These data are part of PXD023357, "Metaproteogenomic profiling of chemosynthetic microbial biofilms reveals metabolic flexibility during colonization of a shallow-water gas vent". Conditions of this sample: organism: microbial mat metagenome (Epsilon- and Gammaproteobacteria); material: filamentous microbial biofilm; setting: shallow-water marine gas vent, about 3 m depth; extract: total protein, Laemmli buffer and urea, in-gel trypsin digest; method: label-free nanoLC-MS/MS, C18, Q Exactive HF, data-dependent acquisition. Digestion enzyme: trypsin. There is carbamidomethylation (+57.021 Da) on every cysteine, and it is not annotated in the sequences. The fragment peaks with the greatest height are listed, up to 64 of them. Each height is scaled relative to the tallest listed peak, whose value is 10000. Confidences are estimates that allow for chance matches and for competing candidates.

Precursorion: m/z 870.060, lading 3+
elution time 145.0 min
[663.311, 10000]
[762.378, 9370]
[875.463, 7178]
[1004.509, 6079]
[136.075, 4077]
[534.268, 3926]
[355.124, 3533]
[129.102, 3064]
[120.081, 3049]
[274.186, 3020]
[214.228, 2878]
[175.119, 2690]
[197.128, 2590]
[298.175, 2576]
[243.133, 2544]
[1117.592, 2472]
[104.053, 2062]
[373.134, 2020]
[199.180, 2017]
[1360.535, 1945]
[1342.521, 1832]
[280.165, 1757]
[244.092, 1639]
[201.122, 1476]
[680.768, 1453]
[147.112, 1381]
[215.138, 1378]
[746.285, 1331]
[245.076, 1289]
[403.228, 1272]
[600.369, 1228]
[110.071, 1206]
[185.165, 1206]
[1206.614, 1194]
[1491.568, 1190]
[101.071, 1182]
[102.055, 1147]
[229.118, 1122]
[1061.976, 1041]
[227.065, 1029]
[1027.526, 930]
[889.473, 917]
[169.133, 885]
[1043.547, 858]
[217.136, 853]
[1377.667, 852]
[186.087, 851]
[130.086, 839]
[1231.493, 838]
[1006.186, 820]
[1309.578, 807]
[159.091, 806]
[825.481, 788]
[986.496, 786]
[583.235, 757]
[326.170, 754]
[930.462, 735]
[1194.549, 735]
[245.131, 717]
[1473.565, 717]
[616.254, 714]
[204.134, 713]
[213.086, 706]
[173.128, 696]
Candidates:
1. EDQLDEEDKEEMLELVEMEVR, secure
Mods: none; Matched intensity: 66%; Bond coverage: 14 of 20; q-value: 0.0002; Observed mass: 2607.158 Da
Annotated peaks: Q immonium 101.071; a1 102.055; M immonium 104.053; y1 175.119; int. LD-28 201.122; int. LE-28 215.138; int. ML-28 217.136; b2-18 227.065; int. LD 229.118; int. LE 243.133; int. DQ 244.092; b2 245.076; int. ML 245.131; y2 274.186; b3-18 355.124; b3 373.134; y3 403.228; y4 534.268; b5-18 583.235; b10^2 616.254; y5 663.311; b11^2 680.768; b12^2 746.285; y6 762.378; y7 875.463; y8-18 986.496; y8 1004.509; y17^2 1061.976; y9 1117.592; b10 1231.493; b11-18 1342.521; b11 1360.535; y11 1377.667; b12-18 1473.565; b12 1491.568